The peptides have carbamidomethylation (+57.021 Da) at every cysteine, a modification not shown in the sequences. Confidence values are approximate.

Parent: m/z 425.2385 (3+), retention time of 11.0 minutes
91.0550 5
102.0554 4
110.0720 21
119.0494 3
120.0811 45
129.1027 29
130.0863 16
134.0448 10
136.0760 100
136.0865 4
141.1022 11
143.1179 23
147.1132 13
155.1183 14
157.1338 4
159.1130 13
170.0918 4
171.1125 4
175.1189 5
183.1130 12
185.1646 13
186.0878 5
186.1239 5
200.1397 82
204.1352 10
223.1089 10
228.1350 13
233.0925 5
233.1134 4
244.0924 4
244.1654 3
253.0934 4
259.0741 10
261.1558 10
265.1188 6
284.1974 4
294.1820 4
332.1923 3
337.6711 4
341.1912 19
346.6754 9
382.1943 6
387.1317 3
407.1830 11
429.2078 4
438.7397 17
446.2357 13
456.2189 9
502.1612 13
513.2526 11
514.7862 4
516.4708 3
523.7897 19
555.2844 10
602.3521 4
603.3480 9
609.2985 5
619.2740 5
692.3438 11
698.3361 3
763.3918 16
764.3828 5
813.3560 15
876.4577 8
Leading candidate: NIAVIAHVDHGK
How sure: 99%
Elemental formula: C56H92N18O16
Error: -0.2 ppm
Share of listed intensity explained: 42%
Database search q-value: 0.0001
Precursor neutral mass: 1272.694 Da
Order not fixed by the main ion series: N1-I2, A3-V4
Fragment assignments: y1 at 147.1132 | y2 at 204.1352 | y3 at 341.1912 | y4 at 456.2189 | y5 at 555.2844 | y6 at 692.3438 | y6(2+) at 346.6754 | y7 at 763.3918 | y7(2+) at 382.1943 | y8 at 876.4577 | y8(2+) at 438.7397 | y10(2+) at 523.7897 | b2 at 228.1350 | y1-H2O at 129.1027 | y1-NH3 at 130.0863 | y2-H2O at 186.1239 | y6-H2O(2+) at 337.6711 | y10-H2O(2+) at 514.7862 | a2 at 200.1397 | internal-IAV at 284.1974 | Imm-H at 110.0720

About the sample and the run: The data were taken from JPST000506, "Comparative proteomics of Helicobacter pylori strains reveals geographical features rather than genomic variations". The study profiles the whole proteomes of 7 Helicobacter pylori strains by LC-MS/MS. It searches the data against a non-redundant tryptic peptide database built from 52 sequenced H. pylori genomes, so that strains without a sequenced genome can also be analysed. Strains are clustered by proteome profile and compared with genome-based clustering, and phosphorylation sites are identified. Conditions of this sample: organism: Helicobacter pylori. The proteins had been digested by trypsin.